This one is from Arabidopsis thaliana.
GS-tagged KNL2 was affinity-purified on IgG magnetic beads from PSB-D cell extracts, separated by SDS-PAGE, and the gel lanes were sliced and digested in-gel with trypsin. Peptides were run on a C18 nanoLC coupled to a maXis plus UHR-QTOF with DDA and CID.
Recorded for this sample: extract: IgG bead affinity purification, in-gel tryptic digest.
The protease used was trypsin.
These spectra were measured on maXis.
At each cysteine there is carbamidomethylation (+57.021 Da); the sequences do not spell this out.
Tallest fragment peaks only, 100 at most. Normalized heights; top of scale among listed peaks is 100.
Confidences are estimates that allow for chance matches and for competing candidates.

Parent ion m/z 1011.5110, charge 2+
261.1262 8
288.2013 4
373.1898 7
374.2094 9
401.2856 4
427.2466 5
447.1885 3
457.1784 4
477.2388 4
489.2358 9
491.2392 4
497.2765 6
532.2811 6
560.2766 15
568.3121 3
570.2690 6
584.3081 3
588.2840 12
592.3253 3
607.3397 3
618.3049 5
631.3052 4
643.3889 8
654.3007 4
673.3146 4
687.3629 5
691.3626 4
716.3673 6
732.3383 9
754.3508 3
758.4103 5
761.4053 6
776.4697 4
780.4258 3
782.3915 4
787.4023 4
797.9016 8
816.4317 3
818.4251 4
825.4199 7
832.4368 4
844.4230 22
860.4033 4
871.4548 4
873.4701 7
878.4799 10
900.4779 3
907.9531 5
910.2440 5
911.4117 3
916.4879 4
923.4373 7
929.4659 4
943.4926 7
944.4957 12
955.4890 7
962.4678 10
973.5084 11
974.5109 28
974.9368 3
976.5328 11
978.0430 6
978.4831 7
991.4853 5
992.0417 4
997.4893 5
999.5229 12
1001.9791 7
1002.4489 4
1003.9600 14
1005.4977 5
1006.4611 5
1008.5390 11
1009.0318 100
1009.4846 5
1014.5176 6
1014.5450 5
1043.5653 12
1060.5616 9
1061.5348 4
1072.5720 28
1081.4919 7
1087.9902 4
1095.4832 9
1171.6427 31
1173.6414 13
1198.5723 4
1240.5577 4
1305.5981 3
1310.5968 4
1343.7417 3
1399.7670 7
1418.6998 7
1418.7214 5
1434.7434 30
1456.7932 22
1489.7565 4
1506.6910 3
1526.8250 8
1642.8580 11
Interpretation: CVLSQPIYVMAGQEITGR (low, 60%); else none of these (low, 40%)
Fragment matches: 373.1898 b3 | 570.2690 b5-18 | 588.2840 b5 | 825.4199 y15(2+) | 962.4678 y9 | 1060.5616 b9 | 1061.5348 y10 | 1434.7434 y13